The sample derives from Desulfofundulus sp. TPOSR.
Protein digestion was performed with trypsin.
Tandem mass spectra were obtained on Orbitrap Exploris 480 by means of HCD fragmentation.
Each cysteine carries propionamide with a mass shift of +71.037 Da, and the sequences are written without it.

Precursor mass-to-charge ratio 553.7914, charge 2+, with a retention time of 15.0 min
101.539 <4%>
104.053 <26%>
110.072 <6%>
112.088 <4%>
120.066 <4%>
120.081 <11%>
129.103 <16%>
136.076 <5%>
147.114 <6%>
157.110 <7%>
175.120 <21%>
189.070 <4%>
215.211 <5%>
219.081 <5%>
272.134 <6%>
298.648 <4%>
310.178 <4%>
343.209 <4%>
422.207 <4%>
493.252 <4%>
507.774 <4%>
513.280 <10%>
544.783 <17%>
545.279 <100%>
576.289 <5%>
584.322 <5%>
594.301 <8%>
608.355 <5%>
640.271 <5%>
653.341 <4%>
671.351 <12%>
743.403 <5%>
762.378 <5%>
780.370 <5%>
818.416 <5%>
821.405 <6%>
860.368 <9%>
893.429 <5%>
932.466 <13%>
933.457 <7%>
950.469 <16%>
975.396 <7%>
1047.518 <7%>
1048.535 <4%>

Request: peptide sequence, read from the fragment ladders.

The precursor's neutral mass is 1105.568 Da, given m/z 553.7914 and charge 2+.

y ions read from the C-terminal end; the starting point is water plus a proton (19.018):
y1 175.120: +156.102 = R
y ion 594.301: +419.181 = a stretch of undetermined residues
y ion 780.370: +186.069 = maybe W, or A + D, or E + G; order not shown
y ion 950.469: +170.099 = maybe A + V, or G + L/I; order not shown
MH+ exceeds the last y ion by 156.11, corresponding to R

b series from the N-terminal end, starting value H+ (1.007):
b ion 513.280: +512.273 = a stretch of undetermined residues
b ion 584.322: +71.042 = A
b ion 671.351: +87.029 = S
b ion 818.416: +147.065 = F
b ion 932.466: +114.050 = N
Difference between MH+ less water and the last b ion: 156.10 = R

The steps fix R<170.099><186.069>ASFNR, where a mass stands for residues that they leave open.

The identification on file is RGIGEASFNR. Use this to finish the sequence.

170.099 = GI (calculated 170.106)
186.069 = GE (calculated 186.064)
Peptide mass: 1105.563 Da (calculated).

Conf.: 99%
Peak assignments: 112.088 -> Imm-R-NH3, 120.081 -> Imm-F, 157.110 -> y1-H2O, 175.120 -> y1, 272.134 -> y2-NH3, 513.280 -> b5, 544.783 -> prec-H2O²⁺, 545.279 -> prec-NH3²⁺, 576.289 -> y5-H2O, 584.322 -> b6, 594.301 -> y5, 653.341 -> b7-H2O, 671.351 -> b7, 780.370 -> y7, 818.416 -> b8, 932.466 -> b9, 933.457 -> y9-NH3, 950.469 -> y9